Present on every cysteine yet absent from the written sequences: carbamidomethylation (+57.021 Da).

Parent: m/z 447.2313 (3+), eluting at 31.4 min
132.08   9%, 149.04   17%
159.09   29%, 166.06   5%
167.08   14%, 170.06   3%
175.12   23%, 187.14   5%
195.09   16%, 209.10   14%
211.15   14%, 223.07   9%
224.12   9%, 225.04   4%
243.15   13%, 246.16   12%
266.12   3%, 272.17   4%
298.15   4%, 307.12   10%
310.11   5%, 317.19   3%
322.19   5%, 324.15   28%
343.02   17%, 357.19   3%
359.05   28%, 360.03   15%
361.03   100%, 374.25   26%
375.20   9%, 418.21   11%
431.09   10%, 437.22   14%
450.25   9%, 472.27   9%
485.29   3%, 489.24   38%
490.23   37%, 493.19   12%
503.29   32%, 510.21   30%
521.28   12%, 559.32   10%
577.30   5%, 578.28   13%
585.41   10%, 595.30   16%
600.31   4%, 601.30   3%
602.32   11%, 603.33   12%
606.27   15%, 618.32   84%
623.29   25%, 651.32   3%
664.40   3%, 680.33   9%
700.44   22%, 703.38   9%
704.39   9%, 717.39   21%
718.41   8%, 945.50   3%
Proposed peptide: WHADIVDEARK
Estimated probability: 0.99
Modifications: none
Molecular formula: C59H90N18O18
Precursor mass error: +3.0 ppm
Share of listed intensity explained: 35%
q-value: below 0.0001
Protein: 6,7-dimethyl-8-ribityllumazine synthase 2 (ribH2, P61711)
Precursor neutral mass: 1338.672 Da
Fragment annotation: {"159.09": "W immonium", "243.15": "y4-H2O++", "324.15": "b2", "357.19": "EAR internal", "374.25": "y3", "437.22": "HADI internal", "485.29": "y4-H2O", "503.29": "y4", "510.21": "b4", "577.30": "y10++", "595.30": "a5", "600.31": "y5-H2O", "601.30": "y5-NH3", "618.32": "y5", "623.29": "b5", "717.39": "y6", "945.50": "y8"}

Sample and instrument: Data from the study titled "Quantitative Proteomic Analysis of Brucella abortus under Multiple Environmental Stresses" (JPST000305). The sample derives from Brucella abortus. Sample conditions: strain: 104-M; material: cells. Digestion enzyme: trypsin. Analysis was carried out on Q Exactive.